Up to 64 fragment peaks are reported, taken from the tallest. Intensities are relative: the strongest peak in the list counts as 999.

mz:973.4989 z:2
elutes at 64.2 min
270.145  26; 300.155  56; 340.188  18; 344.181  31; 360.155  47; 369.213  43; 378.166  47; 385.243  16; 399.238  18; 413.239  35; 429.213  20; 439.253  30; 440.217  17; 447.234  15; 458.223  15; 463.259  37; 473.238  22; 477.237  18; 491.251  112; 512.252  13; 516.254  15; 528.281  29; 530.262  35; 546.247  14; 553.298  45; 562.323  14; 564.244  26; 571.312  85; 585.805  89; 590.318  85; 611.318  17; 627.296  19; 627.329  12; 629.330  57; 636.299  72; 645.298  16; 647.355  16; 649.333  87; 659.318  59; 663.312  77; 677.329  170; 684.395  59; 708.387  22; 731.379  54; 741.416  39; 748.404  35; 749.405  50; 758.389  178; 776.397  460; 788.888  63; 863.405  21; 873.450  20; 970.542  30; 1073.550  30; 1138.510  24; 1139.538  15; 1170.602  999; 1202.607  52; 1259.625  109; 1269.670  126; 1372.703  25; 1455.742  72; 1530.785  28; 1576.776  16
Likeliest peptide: FTEIWVPPITDTEELR
ID confidence: 90%
Error: -0.0 ppm
Explained intensity: 67%
Bonds covered: 6 of 15
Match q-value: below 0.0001
Order taken from the database: F1-E3, P8-I9, T10-R16
Ion assignments: 344.181 int. TEI, 360.155 b3-18, 378.166 b3, 399.238 y3-18, 429.213 int. EIW, 463.259 a4, 473.238 b4-18, 491.251 b4, 528.281 y4-18, 530.262 int. TEIW, 585.805 y10^2, 629.330 y5-18, 649.333 a5, 659.318 b5-18, 677.329 b5, 748.404 a6, 758.389 b6-18, 776.397 b6, 863.405 y7, 873.450 b7, 1073.550 y9, 1170.602 y10, 1269.670 y11, 1455.742 y12

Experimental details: Species sampled: Arabidopsis thaliana. Recorded for this sample: extract: IgG bead affinity purification, in-gel tryptic digest. The protein sample was treated with trypsin for digestion. Data acquired on maXis.